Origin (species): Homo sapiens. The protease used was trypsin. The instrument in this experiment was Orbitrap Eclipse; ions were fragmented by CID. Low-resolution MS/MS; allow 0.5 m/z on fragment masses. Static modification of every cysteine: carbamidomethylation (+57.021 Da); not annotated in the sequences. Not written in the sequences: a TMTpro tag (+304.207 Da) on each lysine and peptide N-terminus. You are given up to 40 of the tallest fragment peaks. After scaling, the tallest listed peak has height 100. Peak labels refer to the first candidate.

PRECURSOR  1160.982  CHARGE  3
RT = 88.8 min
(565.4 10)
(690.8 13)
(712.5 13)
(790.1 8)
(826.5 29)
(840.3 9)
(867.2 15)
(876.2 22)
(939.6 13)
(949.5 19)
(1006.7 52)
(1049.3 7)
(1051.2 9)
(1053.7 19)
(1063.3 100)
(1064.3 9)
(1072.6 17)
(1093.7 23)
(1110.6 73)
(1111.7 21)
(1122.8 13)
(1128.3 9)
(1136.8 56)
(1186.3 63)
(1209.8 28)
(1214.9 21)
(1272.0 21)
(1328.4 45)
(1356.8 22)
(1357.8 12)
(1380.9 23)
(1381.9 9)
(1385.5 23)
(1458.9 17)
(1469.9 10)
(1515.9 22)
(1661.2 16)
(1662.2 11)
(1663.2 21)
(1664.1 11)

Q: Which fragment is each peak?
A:
- 565.4: y2 +NK
- 712.5: y3 +F
- 826.5: y4 +N
- 939.6: y5 +L
- 1053.7: y6 +N
- 1110.6: y7 +G
- 1209.8: y8 +V
- 1356.8: y9 +F
- 1469.9: y10 +L
- 1051.2: y16(2+)
- 1093.7: b4
- 1380.9: b7 +GTE
- 790.1: b9(2+) +PT
- 876.2: b11(2+) +TA
- 949.5: b12(2+) +F
- 1006.7: b13(2+) +N
- 1063.3: b14(2+) +L
- 1136.8: b15(2+) +F
- 1186.3: b16(2+) +V
- 1214.9: b17(2+) +G
- 1272.0: b18(2+) +N
- 1328.4: b19(2+) +L
- 1385.5: b20(2+) +N
- 1458.9: b21(2+) +F
- 867.2: b11-H2O(2+)
- 1122.8: a5
- 1515.9: b22(2+) or y22-H2O(2+)
- 1111.7: y7+i
- 1357.8: y9+i
- 1381.9: b7+i

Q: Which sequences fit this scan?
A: QKVEGTEPTTAFNLFVGNLNFNK
ID confidence: 0.99